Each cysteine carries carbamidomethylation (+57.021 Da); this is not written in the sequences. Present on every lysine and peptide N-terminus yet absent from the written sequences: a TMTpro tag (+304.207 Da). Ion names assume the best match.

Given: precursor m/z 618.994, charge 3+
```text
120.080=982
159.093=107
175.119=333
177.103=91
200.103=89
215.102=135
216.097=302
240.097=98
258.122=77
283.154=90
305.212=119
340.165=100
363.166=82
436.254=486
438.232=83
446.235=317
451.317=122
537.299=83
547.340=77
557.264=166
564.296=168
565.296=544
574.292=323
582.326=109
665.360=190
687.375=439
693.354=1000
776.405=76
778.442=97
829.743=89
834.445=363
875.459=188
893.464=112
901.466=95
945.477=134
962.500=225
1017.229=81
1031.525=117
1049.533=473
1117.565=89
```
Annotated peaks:
* 175.12 = y1 +R
* 446.24 = y4 +AAE
* 574.29 = y5 +Q
* 687.38 = y6 +L
* 834.45 = y7 +F
* 962.50 = y8 +Q
* 1049.53 = y9 +S
* 436.25 = b1 +M
* 565.30 = b2 +E
* 693.35 = b3 +Q
* 893.46 = b5 +IS
* 557.26 = y5-NH3
* 945.48 = y8-NH3
* 1031.53 = y9-H2O
* 875.46 = b5-H2O
* 537.30 = a2
* 665.36 = a3
* 200.10 = internal QA
* 216.10 = internal SQ
* 363.17 = internal SQF
* 120.08 = immonium F
* 305.21 = tag ion
What it could be:
  MEQISQFLQAAER, 99%
Formula: C74[13C]7H132N20[15N]2O25S | Bonds covered: 10 of 12 | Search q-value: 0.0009 | Protein match: Transgelin-2 (TAGLN2, P37802) | Species: Homo sapiens

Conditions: The sample comes from Homo sapiens. Sample details: run type: fraction series; material: spinal cord tissue; extract: high-pH reversed-phase peptide fraction; fraction: 06. The digest was prepared with trypsin. These are HCD spectra acquired on Orbitrap Astral.